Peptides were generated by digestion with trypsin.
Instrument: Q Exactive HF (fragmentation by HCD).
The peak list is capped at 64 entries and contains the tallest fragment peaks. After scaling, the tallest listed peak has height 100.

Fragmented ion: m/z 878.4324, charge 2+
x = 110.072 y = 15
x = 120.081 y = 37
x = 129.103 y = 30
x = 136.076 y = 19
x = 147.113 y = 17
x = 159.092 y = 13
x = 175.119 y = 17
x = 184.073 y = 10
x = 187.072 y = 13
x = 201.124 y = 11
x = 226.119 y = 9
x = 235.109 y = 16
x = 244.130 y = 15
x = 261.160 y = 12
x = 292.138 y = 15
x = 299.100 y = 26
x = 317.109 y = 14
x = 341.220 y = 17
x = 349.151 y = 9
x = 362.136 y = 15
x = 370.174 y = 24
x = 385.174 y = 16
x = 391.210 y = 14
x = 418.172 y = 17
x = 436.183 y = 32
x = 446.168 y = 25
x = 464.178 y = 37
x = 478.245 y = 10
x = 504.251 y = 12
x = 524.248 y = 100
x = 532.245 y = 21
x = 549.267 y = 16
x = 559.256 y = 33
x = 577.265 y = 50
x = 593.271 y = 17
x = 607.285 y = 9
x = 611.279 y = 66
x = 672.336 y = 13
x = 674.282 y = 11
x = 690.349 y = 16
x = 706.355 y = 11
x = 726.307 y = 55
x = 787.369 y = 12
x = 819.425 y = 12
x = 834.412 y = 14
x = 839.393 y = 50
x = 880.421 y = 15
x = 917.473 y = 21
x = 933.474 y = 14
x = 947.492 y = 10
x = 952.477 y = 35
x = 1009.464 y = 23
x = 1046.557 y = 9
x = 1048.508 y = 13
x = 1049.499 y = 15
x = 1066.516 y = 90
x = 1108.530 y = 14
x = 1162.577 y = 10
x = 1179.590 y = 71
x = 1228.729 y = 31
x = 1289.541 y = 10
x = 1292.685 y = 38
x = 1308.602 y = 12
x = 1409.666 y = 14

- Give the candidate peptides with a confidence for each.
  DGSGFLINLIDSPGHVD, 95%

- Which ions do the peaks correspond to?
  370.174 → y3
524.248 → y5
611.279 → y6
726.307 → y7
839.393 → y8
952.477 → y9
1066.516 → y10
1179.590 → y11
1292.685 → y12
317.109 → b4
464.178 → b5
577.265 → b6
690.349 → b7
917.473 → b9
593.271 → y6-H2O
1048.508 → y10-H2O
1049.499 → y10-NH3
1162.577 → y11-NH3
299.100 → b4-H2O
446.168 → b5-H2O
559.256 → b6-H2O
672.336 → b7-H2O
787.369 → b8-NH3
436.183 → a5
549.267 → a6
261.160 → internal-FL
341.220 → internal-LIN
349.151 → internal-GSGF
391.210 → internal-PGHV
110.072 → imm H
120.081 → imm F

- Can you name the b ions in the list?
  b4, b5, b6, b7 and b9.